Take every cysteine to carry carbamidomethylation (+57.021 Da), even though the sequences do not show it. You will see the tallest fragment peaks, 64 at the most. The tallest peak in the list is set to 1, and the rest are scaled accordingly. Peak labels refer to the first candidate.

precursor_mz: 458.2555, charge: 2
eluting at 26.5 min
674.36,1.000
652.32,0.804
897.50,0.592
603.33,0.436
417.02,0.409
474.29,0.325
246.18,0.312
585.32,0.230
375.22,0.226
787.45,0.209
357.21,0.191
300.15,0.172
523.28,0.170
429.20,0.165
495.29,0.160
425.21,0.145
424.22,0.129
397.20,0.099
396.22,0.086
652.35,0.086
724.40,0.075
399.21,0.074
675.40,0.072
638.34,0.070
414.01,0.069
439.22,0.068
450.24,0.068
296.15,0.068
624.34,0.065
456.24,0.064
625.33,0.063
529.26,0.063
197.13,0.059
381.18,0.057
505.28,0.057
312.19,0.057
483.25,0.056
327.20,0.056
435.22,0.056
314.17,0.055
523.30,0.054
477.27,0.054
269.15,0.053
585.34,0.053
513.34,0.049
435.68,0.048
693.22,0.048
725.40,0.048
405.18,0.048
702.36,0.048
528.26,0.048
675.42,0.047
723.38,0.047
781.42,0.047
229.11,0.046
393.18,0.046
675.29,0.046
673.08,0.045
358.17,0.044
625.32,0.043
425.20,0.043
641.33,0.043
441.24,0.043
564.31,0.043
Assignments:
y2+: 246.18
y3+: 375.22
y4+: 474.29
y5+: 603.33
y6+: 674.36
y7+: 787.45
y3-H2O+: 357.21
y5-H2O+: 585.32
b4-H2O+: 424.22
b4-NH3+: 425.20
b5-H2O+: 523.28
b6-H2O+: 652.32
internal AEV: 300.15
internal LAE: 314.17
internal AEVE: 429.20
Candidate peptides:
#1 QLAEVEVK (prob. 0.99)
Mods: none; Theoretical neutral mass: 914.5073 Da; Mass error: -11.8 ppm; Explained intensity: 53%; Cleavages seen: 6 of 7; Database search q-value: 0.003; From protein: Major vault protein (MVP, Q3SYU9); Location: 786-793; Termini: one end was not made by the enzyme

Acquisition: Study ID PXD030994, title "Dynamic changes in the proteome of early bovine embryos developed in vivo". The specimen is from Bos taurus. The study follows proteome changes across preimplantation development of bovine embryos produced in vivo in superovulated, inseminated donor cows. Pools of embryos at successive stages (8-12 cell, morula, compact morula, blastocyst in these runs) were compared by label-free spectral counting, with pairwise comparisons between consecutive stages. Sample details: strain: Holstein (donor dams); material: pooled embryos; setting: developed in vivo; time: blastocyst. Digestion protease: trypsin. Mass spectrometer used: timsTOF Pro.